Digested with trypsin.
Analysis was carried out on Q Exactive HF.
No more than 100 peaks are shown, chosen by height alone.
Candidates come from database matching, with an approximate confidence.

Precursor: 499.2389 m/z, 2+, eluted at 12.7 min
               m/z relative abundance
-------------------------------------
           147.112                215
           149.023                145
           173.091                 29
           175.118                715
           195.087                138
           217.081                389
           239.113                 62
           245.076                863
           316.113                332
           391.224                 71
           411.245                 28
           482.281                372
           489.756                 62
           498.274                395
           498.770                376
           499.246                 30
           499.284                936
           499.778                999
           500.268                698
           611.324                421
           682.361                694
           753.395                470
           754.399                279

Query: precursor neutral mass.
First m/z − 1.00728, then × 2: 996.463 Da.

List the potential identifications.
DEAAQ[Deamidated]AVHR, probability 0.99

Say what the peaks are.
175.118	y1
411.245	y3
482.281	y4
611.324	y5
682.361	y6
753.395	y7
245.076	b2
316.113	b3
217.081	a2
754.399	y7 13C